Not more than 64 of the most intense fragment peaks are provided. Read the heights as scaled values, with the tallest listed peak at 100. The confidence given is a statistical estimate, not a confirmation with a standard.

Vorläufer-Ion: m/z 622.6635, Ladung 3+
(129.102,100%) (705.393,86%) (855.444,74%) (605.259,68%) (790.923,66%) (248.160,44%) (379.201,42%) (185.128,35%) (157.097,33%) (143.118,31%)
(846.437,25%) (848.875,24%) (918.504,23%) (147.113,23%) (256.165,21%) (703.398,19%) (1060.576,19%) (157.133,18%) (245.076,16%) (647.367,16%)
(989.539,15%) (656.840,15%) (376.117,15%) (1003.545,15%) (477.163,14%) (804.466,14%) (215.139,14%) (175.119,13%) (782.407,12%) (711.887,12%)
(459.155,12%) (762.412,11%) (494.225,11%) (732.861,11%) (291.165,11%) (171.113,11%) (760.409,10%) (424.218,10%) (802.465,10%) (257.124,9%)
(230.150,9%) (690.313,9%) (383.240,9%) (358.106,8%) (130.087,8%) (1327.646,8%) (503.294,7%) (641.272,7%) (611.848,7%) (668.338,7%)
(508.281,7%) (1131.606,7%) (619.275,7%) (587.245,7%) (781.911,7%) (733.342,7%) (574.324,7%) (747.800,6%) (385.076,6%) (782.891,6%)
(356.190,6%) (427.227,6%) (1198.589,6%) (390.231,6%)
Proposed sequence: GVEGTEALREELAQHVK (confidence 99%)
Molecular formula: C79H132N24O28
Precursor mass error: +2.3 ppm
Cleavages seen: 8 of 16
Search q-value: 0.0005
Protein match: AMP-dependent synthetase and ligase (Pden_2909, A1B649)
Protein positions: 505-521
Taxon: Paracoccus denitrificans
Observed mass: 1864.969 Da
Stretches of unproven order: G1-V2, L8-Q14, H15-V16
Fragment ions: a2 = 129.102 | y15²⁺ = 855.444 | y14²⁺ = 790.923 | b2 = 157.097 | y15-H2O²⁺ = 846.437 | y1 = 147.113 | y11²⁺ = 647.367 | y14-NH3²⁺ = 782.407 | y12²⁺ = 711.887 | y13²⁺ = 762.412 | y3 = 383.240 | y1-NH3 = 130.087 | y10²⁺ = 611.848 | y14-H2O²⁺ = 781.911

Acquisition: Taxonomy: Paracoccus denitrificans SD1. Sample details: material: cells. Proteolysis: trypsin. Setup: Orbitrap Exploris 480, HCD.